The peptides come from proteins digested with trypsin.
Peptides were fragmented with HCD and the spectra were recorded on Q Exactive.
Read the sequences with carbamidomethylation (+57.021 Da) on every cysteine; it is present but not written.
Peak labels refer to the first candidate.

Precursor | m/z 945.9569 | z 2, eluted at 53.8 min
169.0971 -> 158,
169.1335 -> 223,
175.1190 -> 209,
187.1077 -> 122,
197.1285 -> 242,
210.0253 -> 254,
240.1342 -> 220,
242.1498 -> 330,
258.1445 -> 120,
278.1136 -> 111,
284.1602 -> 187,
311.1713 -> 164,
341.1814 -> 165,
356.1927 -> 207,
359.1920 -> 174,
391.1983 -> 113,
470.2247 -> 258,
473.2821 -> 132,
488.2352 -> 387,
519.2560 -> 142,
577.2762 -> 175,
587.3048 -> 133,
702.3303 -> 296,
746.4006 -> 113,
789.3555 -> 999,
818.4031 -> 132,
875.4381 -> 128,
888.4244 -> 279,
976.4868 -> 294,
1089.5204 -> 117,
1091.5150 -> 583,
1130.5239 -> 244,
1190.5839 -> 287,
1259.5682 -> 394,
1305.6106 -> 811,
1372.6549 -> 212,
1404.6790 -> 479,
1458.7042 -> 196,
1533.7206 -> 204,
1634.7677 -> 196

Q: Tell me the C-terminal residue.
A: R (arginine).

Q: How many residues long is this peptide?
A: The peptide has 16 residues.

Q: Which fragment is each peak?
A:
- 789.3555: y7
- 1259.5682: y11
- 242.1498: b2
- 888.4244: y8
- 1130.5239: y10
- 1372.6549: y12
- 175.1190: y1
- 356.1927: b3
- 577.2762: y5
- 519.2560: b4
- 391.1983: internal NYI

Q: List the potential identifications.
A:
  LQNYIENQVPDEAMAR | 0.99

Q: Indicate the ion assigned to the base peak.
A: m/z 789.3555 is labelled y7, which refers to the last 7 residues (PDEAMAR), charge 1+.